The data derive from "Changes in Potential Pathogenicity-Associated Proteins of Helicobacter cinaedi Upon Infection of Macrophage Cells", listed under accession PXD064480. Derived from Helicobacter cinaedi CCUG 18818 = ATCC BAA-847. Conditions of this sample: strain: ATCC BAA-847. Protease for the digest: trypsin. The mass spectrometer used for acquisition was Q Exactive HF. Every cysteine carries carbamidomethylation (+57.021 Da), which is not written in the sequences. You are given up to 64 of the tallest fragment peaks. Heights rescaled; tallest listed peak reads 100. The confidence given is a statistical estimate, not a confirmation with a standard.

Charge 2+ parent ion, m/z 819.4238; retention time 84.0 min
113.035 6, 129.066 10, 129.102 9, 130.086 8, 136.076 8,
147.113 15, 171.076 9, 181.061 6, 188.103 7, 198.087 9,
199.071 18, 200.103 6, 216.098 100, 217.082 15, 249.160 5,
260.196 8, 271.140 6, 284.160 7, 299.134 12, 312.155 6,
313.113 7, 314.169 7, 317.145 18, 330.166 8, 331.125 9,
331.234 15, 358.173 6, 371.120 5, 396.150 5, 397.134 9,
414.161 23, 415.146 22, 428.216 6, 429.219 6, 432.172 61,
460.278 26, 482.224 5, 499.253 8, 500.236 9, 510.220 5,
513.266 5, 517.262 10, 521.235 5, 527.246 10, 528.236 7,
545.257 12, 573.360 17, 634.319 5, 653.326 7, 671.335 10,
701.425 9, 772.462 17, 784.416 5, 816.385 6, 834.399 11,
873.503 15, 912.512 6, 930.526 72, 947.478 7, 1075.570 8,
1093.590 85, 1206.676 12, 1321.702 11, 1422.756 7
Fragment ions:
mz,ion
129.102,y_1-H2O+
130.086,y_1-NH3+
136.076,immonium Y
147.113,y_1+
188.103,a_2+
198.087,b_2-H2O+
199.071,b_2-NH3+
200.103,internal AQ
216.098,b_2+
217.082,internal TD
260.196,y_2+
299.134,b_3-H2O+
312.155,internal TDI-H2O
313.113,internal NTD-H2O
314.169,internal IEA
317.145,b_3+
330.166,internal TDI
331.125,internal NTD
331.234,y_3+
358.173,internal GTAQ
414.161,b_4-H2O+
415.146,b_4-NH3+
432.172,b_4+
460.278,y_4+
517.262,a_5+
527.246,b_5-H2O+
545.257,b_5+
573.360,y_5+
701.425,y_6+
772.462,y_7+
873.503,y_8+
912.512,y_9-H2O+
930.526,y_9+
1075.570,y_10-H2O+
1093.590,y_10+
1206.676,y_11+
1321.702,y_12+
1422.756,y_13+
First choice: TNTDIYGTAQIEAIK (almost certain)
Mods: none
Chemical formula: C71H116N18O26
Calculated mass: 1636.8308 Da
Bond coverage: 13 of 14
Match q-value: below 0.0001
Precursor neutral mass: 1636.833 Da
Residues the ladder does not order: T1-N2